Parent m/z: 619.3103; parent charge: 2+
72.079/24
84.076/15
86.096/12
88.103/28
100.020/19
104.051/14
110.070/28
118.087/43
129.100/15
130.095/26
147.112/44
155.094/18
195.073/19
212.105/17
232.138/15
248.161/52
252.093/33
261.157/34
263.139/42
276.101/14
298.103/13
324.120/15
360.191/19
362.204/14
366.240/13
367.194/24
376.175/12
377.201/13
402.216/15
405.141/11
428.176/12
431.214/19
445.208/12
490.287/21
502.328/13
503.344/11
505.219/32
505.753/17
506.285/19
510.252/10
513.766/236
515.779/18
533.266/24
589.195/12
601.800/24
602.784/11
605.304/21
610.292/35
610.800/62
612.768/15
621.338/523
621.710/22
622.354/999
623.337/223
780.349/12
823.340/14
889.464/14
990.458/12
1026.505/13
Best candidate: NPHNGEVIETK
Estimated probability: 0.99
Other contenders: nothing close
Chemical formula: C52H84N16O19
Explained intensity: 19%
Backbone bonds with an ion: 6 of 10
Assigned peaks: imm(V) at 72.079 | imm(L/I) at 86.096 | imm(H) at 110.070 | y1 at 147.112 | b2-NH3 at 195.073 | b2 at 212.105 | y2 at 248.161 | y3 at 377.201 | b8++ at 431.214 | y4 at 490.287 | y9++ at 513.766 | prec-NH3++ at 610.800 | y8 at 889.464 | b9 at 990.458 | y9 at 1026.505

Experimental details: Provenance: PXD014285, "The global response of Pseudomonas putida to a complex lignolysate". The sample originates from Pseudomonas putida KT2440. Conditions of this sample: strain: KT2440; material: cell pellet; time: 10 hours. Protein digestion was performed with trypsin. Acquisition instrument: 6550 iFunnel Q-TOF LC/MS.